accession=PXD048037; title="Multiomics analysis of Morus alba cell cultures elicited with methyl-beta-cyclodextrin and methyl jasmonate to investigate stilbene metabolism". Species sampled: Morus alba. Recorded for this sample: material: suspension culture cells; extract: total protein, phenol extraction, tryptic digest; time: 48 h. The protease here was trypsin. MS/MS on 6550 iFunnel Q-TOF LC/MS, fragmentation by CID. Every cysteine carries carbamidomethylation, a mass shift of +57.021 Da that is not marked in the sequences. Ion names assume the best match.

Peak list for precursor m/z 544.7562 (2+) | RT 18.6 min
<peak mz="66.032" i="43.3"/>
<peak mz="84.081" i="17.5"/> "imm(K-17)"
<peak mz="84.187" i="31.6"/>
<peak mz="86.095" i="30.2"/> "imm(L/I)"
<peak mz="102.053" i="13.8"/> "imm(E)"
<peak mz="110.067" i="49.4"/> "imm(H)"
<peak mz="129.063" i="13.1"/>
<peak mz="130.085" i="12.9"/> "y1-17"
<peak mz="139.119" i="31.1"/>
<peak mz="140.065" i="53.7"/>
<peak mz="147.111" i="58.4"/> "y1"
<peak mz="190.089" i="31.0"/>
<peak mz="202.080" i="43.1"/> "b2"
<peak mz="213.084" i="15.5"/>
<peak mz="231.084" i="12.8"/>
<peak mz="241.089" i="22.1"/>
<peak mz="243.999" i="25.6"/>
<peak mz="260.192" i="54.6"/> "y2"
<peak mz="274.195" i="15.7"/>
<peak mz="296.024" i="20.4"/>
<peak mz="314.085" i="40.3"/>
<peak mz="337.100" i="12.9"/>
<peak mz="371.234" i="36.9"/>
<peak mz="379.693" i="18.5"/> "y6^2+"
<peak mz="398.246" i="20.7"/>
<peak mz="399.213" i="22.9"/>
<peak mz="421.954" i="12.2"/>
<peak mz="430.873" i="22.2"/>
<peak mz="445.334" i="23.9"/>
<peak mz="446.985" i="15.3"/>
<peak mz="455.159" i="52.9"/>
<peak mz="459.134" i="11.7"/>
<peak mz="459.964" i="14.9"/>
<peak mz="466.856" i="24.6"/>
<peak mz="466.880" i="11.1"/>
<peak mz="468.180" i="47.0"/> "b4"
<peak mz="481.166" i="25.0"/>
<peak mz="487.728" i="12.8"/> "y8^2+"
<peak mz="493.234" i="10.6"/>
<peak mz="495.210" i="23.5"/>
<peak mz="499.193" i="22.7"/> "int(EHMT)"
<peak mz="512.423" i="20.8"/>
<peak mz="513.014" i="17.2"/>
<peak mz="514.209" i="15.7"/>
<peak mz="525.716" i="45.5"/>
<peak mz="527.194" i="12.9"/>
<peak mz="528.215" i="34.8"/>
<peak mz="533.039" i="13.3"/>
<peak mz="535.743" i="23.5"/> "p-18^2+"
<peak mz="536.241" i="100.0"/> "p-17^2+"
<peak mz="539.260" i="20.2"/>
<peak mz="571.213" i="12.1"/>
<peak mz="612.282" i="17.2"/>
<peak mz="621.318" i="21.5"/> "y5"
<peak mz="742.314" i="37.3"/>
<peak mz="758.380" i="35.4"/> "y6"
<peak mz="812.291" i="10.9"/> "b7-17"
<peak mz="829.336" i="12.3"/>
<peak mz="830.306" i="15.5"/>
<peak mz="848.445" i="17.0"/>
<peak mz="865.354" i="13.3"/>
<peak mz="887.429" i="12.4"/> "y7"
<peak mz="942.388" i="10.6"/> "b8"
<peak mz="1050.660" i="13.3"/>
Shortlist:
1. NSEHMTELK, probability 0.99
PTMs: none | Calculated mass: 1087.4968 Da | Precursor mass error: +1.0 ppm | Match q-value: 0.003 | Observed mass: 1087.498 Da | Order not shown by the fragments: M5-E7